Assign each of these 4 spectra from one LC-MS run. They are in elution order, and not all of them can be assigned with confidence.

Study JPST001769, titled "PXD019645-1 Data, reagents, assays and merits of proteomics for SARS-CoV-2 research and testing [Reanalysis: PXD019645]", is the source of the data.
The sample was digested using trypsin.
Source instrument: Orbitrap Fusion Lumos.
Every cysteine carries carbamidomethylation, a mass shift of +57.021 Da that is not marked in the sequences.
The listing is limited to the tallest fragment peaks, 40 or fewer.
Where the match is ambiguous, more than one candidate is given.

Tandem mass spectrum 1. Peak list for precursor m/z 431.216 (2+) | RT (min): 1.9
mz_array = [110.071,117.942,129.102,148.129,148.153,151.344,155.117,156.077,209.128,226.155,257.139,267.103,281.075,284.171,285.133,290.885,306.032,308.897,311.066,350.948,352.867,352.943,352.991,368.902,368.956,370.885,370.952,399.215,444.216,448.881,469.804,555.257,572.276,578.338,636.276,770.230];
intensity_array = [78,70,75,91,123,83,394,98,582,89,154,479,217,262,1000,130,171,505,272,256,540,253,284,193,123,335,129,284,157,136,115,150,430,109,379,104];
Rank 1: no confident match

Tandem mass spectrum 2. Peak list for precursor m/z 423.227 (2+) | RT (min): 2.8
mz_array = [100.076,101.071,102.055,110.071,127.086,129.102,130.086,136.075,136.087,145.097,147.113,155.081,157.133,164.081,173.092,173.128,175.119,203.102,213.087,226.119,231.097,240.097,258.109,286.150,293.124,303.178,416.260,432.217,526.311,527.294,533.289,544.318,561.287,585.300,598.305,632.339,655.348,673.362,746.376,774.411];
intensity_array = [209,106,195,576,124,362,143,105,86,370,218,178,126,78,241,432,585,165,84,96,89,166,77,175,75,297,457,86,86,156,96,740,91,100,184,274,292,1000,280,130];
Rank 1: ATEQLQR (high)
Matched peaks: 673.362: y5, 544.318: y4, 175.119: y1, 416.260: y3, 145.097: a2, 303.178: y2, 655.348: y5-H2O, 173.092: b2, 102.055: imm. E, 155.081: b2-H2O, 286.150: y2-NH3, 240.097: internal EQ-H2O, 203.102: internal TE-CO, 527.294: y4-NH3, 774.411: y6, 101.071: imm. Q, 231.097: internal TE, 526.311: y4-H2O, 213.087: internal TE-H2O, 258.109: internal EQ

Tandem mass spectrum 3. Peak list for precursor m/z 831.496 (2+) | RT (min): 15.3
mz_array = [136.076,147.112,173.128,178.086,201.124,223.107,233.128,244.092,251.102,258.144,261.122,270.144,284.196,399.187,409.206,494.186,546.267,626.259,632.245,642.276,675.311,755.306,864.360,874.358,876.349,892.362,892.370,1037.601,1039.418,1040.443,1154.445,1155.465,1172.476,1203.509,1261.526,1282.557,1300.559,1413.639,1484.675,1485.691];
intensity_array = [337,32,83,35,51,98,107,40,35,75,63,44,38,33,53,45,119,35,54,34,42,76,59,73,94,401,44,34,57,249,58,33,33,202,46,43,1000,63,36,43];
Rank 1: not identified

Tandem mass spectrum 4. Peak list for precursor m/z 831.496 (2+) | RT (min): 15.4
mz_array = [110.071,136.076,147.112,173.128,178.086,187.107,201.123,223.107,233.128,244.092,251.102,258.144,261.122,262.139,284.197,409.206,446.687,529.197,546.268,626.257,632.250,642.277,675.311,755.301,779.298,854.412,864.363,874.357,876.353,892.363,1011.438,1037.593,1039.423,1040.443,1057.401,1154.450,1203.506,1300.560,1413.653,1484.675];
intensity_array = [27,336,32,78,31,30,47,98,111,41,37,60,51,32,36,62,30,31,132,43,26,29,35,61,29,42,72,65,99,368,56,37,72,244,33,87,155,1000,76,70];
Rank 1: no confident match